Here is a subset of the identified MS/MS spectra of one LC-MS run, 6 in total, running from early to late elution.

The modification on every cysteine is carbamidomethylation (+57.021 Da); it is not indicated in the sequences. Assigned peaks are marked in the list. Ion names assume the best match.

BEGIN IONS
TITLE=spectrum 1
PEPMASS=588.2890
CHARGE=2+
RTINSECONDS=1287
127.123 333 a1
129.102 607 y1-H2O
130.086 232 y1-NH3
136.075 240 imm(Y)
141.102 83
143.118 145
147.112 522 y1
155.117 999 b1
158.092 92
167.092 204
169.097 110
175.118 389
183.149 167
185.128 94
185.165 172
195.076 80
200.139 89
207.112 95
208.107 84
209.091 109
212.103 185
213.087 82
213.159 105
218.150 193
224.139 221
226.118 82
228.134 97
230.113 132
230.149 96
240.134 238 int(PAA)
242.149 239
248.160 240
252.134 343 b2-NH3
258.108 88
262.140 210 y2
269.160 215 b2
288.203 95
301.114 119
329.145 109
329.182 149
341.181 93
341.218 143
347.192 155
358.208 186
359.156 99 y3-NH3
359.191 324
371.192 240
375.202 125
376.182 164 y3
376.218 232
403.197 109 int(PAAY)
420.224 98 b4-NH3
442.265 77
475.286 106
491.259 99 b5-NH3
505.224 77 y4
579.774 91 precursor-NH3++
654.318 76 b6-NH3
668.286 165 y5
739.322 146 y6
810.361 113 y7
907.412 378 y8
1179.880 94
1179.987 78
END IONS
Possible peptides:
1. [Delta:H(2)C(2)]-KNPAAYENDK	90%
Neutral mass: 1174.563 Da
Residues the ladder does not order: none

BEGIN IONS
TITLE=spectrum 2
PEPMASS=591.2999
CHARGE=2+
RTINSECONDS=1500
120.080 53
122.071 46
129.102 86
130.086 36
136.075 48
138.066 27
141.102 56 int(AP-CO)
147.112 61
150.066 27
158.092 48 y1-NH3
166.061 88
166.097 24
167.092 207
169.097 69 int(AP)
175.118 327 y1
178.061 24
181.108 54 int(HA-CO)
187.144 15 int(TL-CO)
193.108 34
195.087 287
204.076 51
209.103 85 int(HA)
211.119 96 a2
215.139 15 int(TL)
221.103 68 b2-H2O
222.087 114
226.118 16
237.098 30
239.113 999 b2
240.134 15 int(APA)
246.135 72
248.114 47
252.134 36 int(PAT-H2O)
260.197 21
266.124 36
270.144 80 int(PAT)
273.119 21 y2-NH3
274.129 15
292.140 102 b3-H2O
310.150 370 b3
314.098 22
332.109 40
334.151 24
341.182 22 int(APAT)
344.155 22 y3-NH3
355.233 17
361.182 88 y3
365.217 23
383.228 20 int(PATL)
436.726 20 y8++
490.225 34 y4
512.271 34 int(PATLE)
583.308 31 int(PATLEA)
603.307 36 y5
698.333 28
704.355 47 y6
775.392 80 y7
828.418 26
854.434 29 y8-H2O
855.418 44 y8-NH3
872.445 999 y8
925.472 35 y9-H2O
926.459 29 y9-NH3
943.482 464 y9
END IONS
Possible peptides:
1. THAPATLEADR	99%
Neutral mass: 1180.585 Da
Residues the ladder does not order: T1-H2, A9-D10

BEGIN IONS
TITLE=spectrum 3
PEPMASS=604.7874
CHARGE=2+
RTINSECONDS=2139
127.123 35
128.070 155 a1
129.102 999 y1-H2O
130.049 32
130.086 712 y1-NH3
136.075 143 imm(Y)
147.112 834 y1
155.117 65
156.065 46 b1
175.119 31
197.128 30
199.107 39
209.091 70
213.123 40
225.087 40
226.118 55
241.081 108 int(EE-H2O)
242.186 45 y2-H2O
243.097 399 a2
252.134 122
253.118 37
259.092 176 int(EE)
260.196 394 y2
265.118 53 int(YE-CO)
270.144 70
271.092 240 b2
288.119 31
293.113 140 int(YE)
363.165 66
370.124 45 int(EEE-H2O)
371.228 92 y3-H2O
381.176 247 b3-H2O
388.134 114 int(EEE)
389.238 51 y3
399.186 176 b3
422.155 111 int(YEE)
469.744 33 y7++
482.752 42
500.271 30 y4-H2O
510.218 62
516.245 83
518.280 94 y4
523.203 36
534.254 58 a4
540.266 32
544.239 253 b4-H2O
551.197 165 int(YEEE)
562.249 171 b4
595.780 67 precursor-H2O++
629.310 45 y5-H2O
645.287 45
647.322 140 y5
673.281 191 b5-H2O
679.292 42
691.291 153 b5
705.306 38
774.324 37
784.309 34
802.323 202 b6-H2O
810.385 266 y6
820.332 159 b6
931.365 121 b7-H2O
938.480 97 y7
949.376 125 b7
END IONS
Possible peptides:
1. [Delta:H(2)C(2)]-EDKYEEEIK	90%
Neutral mass: 1207.560 Da
Residues the ladder does not order: none

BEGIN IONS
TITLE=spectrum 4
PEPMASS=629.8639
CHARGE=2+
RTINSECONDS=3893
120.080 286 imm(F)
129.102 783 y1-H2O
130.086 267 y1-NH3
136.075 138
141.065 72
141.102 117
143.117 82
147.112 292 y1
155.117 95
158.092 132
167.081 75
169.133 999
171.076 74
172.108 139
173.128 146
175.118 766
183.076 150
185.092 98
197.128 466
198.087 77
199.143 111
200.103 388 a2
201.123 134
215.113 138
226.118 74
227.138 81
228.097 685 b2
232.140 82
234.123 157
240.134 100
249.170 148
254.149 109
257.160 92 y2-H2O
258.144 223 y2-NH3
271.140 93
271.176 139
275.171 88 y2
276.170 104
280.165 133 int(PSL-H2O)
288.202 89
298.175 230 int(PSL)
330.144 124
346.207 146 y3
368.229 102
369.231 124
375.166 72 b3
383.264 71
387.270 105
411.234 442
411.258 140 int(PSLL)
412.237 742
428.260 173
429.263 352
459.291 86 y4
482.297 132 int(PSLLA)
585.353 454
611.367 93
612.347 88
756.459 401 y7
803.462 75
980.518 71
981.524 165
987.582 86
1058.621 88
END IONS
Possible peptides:
1. [Delta:H(2)C(2)]-SNFKPSLLAQK	85%
Neutral mass: 1257.713 Da
Residues the ladder does not order: S1-N2, P5-L7

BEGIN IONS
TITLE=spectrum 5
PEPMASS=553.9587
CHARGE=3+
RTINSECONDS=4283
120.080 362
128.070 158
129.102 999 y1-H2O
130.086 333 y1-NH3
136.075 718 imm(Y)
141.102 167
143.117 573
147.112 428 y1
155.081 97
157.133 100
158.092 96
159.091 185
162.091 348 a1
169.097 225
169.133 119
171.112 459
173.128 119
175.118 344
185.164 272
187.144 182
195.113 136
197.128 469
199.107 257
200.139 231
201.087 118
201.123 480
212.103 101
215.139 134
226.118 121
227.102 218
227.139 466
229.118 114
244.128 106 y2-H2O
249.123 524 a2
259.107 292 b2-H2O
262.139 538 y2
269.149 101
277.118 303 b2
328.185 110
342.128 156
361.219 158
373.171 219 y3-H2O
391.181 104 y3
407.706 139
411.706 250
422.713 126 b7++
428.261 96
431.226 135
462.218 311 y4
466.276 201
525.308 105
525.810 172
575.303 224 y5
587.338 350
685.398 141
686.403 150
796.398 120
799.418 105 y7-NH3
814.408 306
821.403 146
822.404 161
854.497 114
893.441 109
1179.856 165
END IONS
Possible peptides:
1. [Delta:H(2)C(2)]-YSLKPNDQILAEDK	90%
Neutral mass: 1658.854 Da
Residues the ladder does not order: Y1-S2, L3-D7, Q8-I9

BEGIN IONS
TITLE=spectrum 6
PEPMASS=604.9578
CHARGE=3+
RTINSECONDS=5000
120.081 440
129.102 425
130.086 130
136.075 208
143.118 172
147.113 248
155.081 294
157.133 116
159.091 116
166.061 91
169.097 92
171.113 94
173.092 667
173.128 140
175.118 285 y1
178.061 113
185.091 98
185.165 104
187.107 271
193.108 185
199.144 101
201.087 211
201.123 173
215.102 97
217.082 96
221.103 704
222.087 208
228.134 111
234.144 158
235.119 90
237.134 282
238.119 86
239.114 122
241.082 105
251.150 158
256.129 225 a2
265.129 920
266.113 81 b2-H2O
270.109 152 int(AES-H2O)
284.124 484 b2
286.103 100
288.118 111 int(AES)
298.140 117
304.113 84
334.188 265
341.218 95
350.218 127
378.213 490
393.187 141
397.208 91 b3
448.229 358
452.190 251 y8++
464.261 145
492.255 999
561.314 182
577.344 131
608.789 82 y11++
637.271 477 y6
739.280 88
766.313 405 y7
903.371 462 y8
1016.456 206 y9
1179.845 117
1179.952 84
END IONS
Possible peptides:
1. [Delta:H(2)C(2)]-EQLAESILHEGSTGCR	85%
Neutral mass: 1811.852 Da
Residues the ladder does not order: E1-Q2, A4-E5, S6-I7, G11-C15

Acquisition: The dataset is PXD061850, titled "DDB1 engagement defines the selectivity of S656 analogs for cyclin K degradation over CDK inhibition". The sample originates from Homo sapiens. The study characterises S656, a molecular glue degrader that drives CRL4-dependent degradation of cyclin K, found in a phenotypic screen of primary acute myeloid leukemia specimens. Whole-proteome mass spectrometry compared OCI-AML5 cells treated for 5 hours with 8 µM S656 or DMSO vehicle in biological triplicate. Conditions of this sample: strain: OCI-AML5; material: cells. The proteins underwent trypsin digestion. Acquisition: HCD on Q Exactive HF.